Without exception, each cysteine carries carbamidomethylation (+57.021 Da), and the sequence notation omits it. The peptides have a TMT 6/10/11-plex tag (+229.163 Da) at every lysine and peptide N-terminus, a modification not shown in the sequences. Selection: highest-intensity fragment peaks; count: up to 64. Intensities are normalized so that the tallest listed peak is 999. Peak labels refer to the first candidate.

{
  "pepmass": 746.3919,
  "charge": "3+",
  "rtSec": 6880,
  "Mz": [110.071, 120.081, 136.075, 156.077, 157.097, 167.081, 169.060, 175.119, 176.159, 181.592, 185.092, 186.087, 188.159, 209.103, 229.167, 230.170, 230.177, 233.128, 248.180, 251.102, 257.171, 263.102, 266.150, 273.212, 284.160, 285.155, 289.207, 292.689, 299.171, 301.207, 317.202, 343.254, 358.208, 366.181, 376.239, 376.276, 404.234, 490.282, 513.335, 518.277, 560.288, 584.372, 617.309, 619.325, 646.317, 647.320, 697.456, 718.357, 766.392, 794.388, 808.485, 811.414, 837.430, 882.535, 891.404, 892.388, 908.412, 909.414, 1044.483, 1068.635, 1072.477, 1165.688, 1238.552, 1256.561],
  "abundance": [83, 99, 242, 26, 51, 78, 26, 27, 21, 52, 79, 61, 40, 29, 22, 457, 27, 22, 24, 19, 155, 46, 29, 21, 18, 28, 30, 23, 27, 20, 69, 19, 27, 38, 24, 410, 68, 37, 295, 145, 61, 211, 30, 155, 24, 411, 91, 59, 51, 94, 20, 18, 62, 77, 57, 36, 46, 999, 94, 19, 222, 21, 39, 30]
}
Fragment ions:
376.276 y1
513.335 y2
257.171 y2^2+
584.372 y3
292.689 y3^2+
697.456 y4
882.535 y6
1068.635 y8
1165.688 y9
317.202 b1
404.234 b2
518.277 b3
647.320 b4
794.388 b5
909.414 b6
1072.477 b7
1256.561 b9
808.485 y5-17
891.404 b6-18
892.388 b6-17
1238.552 b9-18
289.207 a1
376.239 a2
490.282 a3
619.325 a4
766.392 a5
1044.483 a7
157.097 internal VG
167.081 internal PS-18
185.092 internal PS
186.087 internal GQ
209.103 internal AH
263.102 internal FD
266.150 internal PSV-18
284.160 internal PSV
285.155 internal VGQ
299.171 internal GQL
110.071 H immonium
120.081 F immonium
136.075 Y immonium
230.170 cleaved tag
Top hit: SSNEFDYPSVGQLAHK
Conf.: 99%
Molecular formula: C94[13C]8H155N23[15N]2O31 | Precursor mass error: +0.4 ppm | Cleavages seen: 14 of 15 | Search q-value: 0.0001 | Observed mass: 2236.154 Da

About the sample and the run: Sampled organism(s): Sus scrofa domesticus. Sample details: material: lung tissue; tmt mix: control and hydrogen sulfide inhalation lung samples; fraction: fraction 4. The proteins had been digested by trypsin. Run on Orbitrap Fusion Lumos, fragmented with HCD.